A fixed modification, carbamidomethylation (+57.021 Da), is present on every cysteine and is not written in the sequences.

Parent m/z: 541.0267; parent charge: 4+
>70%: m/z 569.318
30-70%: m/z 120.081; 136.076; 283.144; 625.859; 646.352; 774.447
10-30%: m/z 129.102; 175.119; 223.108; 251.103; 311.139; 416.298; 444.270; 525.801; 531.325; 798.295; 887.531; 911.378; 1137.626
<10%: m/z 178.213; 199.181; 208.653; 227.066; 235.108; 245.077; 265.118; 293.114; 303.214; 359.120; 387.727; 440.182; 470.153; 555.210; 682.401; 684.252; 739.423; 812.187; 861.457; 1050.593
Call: FYEDQ(deam)NLISYLKDDIKR
Confidence in the match: toss-up
Alternative assignments: FYEDQN(deam)LISYLKDDIKR - long shot
The site of the modification is ambiguous.
Measured neutral mass: 2160.078 Da
Matched peaks (first sequence): 120.081 (imm(F)), 136.076 (imm(Y)), 175.119 (y1+), 208.653 (y3++), 223.108 (internal SY-CO), 227.066 (internal ED-H2O), 245.077 (internal ED), 251.103 (internal SY), 265.118 (internal YE-CO), 283.144 (a2+), 293.114 (internal YE), 303.214 (y2+), 311.139 (b2+), 359.120 (internal DQ(deam)N), 387.727 (y6++), 416.298 (y3+), 440.182 (b3+), 444.270 (y7++), 525.801 (y8++), 531.325 (y4+), 555.210 (b4+), 569.318 (y9++), 625.859 (y10++), 646.352 (y5+), 682.401 (y11++), 684.252 (b5+), 739.423 (y12++), 774.447 (y6+), 798.295 (b6+), 861.457 (y14++), 887.531 (y7+), 911.378 (b7+), 1050.593 (y8+), 1137.626 (y9+)

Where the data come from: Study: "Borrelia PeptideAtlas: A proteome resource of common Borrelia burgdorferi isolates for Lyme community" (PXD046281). The sample originates from Borreliella burgdorferi. Recorded for this sample: run type: fraction series; strain: B31-5A4; extract: total proteome, high pH reversed-phase fractionation; fraction: fraction 2.